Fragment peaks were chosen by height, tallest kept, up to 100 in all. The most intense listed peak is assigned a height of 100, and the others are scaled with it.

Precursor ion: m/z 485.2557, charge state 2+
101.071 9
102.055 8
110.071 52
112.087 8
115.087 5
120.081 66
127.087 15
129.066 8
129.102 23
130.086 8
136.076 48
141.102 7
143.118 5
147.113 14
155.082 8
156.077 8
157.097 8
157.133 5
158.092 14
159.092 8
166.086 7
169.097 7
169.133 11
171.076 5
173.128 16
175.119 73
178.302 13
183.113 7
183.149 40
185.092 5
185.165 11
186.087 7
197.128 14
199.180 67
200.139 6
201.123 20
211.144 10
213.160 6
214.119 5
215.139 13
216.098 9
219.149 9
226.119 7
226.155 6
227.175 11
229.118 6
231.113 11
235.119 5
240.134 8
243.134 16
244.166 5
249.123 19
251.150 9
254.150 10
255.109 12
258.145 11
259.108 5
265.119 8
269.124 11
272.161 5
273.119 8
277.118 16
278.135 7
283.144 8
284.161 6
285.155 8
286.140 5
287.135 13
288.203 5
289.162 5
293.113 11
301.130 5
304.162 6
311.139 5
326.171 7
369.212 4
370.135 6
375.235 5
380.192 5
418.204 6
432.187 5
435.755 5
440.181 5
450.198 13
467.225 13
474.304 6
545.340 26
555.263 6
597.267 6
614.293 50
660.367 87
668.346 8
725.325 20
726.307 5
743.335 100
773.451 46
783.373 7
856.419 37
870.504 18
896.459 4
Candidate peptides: {"IIEFYER": "99%"}
Formula: C46H68N10O13
Monoisotopic mass: 968.4967 Da
Source protein: Uncharacterized protein (O3P69_015884, A0AAW0T7W8)
Protein's organism: Scylla paramamosain
Assigned peaks: [(102.055, "imm. E"), (112.087, "imm. R-NH3"), (120.081, "imm. F"), (136.076, "imm. Y"), (158.092, "y1-NH3"), (175.119, "y1"), (199.180, "a2"), (227.175, "b2"), (287.135, "y2-NH3"), (304.162, "y2"), (440.181, "int EFY"), (450.198, "y3-NH3"), (467.225, "y3"), (597.267, "y4-NH3"), (614.293, "y4"), (725.325, "y5-H2O"), (726.307, "y5-NH3"), (743.335, "y5"), (856.419, "y6")]

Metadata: Derived from Scylla paramamosain. Protease used: trypsin. MS/MS on Orbitrap Fusion Lumos, fragmentation by HCD.